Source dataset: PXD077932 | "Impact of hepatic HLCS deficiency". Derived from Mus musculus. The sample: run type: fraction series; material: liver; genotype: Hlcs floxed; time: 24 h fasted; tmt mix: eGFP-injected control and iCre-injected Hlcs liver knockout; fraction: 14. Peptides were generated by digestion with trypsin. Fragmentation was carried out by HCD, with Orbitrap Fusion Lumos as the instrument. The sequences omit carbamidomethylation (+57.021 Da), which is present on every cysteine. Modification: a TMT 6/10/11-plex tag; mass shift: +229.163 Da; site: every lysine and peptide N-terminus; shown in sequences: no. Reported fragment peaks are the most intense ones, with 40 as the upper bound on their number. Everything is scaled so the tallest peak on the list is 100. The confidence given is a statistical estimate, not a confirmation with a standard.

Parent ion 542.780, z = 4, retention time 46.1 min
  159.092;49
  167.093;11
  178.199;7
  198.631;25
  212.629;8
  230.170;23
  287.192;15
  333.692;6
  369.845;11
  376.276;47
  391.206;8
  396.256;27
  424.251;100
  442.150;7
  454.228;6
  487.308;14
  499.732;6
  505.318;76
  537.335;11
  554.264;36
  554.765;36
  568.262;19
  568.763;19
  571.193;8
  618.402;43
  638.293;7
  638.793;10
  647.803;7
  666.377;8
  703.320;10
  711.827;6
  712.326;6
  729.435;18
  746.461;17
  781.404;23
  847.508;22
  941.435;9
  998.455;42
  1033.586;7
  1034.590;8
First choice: GHIEDCGHWTQIEK (prob. 99%)
Modified residues: only the fixed ones
Molecular formula: C89[13C]8H148N24[15N]2O28S
Protein match: Bifunctional epoxide hydrolase 2 (Ephx2, P34914)
Protein positions: 516-529
Residues the ladder does not order: none
Explained peaks: 376.276 [y1], 505.318 [y2], 618.402 [y3], 746.461 [y4], 847.508 [y5], 1033.586 [y6], 287.192 [b1], 424.251 [b2], 212.629 [b2++], 537.335 [b3], 666.377 [b4], 333.692 [b4++], 781.404 [b5], 391.206 [b5++], 941.435 [b6], 998.455 [b7], 499.732 [b7++], 568.262 [b8++], 711.827 [b10++], 487.308 [y2-H2O], 729.435 [y4-NH3], 396.256 [a2], 159.092 [imm(W)], 230.170 [tag ion], 568.763 [b8++ isotope], 712.326 [b10++ isotope], 1034.590 [y6 isotope]